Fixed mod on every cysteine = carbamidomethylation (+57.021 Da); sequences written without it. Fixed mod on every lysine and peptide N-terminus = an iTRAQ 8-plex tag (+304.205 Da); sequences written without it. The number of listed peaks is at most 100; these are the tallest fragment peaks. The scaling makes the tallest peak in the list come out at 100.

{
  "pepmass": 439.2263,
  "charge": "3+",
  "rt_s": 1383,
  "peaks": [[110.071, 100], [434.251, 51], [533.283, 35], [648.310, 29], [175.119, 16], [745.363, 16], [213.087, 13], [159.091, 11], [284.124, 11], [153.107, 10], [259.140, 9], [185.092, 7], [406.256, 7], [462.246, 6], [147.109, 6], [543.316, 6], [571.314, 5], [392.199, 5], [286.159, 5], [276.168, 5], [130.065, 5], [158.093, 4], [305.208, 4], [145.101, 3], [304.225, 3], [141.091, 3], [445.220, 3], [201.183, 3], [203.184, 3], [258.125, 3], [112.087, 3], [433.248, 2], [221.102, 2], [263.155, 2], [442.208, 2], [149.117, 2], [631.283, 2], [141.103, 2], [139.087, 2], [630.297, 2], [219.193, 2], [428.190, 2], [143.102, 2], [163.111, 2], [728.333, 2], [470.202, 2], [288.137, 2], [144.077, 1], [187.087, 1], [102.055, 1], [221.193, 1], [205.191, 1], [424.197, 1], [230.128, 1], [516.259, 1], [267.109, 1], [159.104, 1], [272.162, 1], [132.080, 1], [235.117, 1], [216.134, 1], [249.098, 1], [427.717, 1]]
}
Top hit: EHPDAWTR (very strong)
PTMs: only the fixed ones; Formula: C51[13C]7H86N17[15N]O17; Theoretical neutral mass: 1314.6624 Da; Mass error: -4.0 ppm; Precursor neutral mass: 1314.657 Da; Order not shown by the fragments: none
Ions assigned: 175.119 [y1] | 276.168 [y2] | 462.246 [y3] | 533.283 [y4] | 648.310 [y5] | 745.363 [y6] | 434.251 [b1] | 571.314 [b2] | 286.159 [b2^2+] | 392.199 [b4^2+] | 427.717 [b5^2+] | 158.093 [y1-NH3] | 259.140 [y2-NH3] | 445.220 [y3-NH3] | 516.259 [y4-NH3] | 630.297 [y5-H2O] | 631.283 [y5-NH3] | 728.333 [y6-NH3] | 406.256 [a1] | 543.316 [a2] | 185.092 [internal-PD-CO] | 213.087 [internal-PD] | 230.128 [internal-AW-CO] | 235.117 [internal-HP] | 258.125 [internal-AW] | 284.124 [internal-PDA] | 470.202 [internal-PDAW] | 102.055 [immonium E] | 110.071 [immonium H] | 112.087 [immonium R-NH3] | 159.091 [immonium W]

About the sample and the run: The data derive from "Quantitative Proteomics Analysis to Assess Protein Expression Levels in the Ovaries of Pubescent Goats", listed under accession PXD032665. Organism(s): Capra hircus. Sample conditions: strain: Anhui white goat; material: ovary; itraq mix: prepubertal and pubertal ovaries. Enzyme used for proteolysis: trypsin. MS/MS acquired on Q Exactive HF.